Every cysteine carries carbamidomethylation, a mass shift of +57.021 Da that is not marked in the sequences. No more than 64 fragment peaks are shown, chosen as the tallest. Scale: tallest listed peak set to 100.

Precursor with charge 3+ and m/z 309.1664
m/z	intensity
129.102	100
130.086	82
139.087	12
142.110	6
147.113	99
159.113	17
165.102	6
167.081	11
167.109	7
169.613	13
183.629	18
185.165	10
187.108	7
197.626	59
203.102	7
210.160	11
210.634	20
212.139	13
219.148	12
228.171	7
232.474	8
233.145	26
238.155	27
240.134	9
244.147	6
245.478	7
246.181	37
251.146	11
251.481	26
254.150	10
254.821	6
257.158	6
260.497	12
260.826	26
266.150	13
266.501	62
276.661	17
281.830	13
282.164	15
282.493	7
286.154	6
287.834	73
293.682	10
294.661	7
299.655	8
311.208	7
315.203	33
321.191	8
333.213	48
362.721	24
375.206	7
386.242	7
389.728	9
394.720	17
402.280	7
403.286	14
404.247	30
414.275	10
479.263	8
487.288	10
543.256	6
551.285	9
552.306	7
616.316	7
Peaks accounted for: {"147.113": "y1", "246.181": "y2", "333.213": "y3", "167.109": "y3(2+)", "404.247": "y4", "551.285": "y5", "389.728": "y7(2+)", "375.206": "b3", "129.102": "y1-H2O", "130.086": "y1-NH3", "228.171": "y2-H2O", "315.203": "y3-H2O", "386.242": "y4-H2O", "487.288": "y5-CH4SO", "212.139": "b2-CH4SO", "311.208": "b3-CH4SO", "616.316": "b6-CH4SO", "287.834": "p-CH4SO(3+)"}
Assignment: M(ox)KVM(ox)ASVK (0.99)
Modifications: oxidation on M1 and oxidation on M4; Elemental formula: C38H72N10O12S2; Monoisotopic mass: 924.4773 Da; Intensity explained: 48%; Bonds covered: 6 of 7; Protein match: Large ribosomal subunit protein bL36 (rpmJ, Q2SU49); Observed mass: 924.477 Da

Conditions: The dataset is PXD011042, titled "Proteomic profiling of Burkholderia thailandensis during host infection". Organisms in this study: Homo sapiens and Burkholderia thailandensis. The study applies BONCAT labelling (azidonorleucine incorporated through an engineered methionyl-tRNA synthetase, then biotin click chemistry and streptavidin enrichment) to Burkholderia thailandensis. It profiles the bacterial proteome during infection of A549 human lung epithelial cells and compares it with bacterial monoculture in LB. Input lysates and enriched eluates were analysed, with three biological replicates per condition for the quantitative comparison. Click reaction with biotin-alkyne and streptavidin enrichment; short SDS-PAGE lane cut into 10 bands, in-gel trypsin digestion; nanoLC C18 coupled to Q Exactive, data-dependent top-15, label-free spectral counting. Conditions of this sample: extract: total lysate (input); fraction: gel band 10. Enzymatic digestion was performed using trypsin. Run on Q Exactive.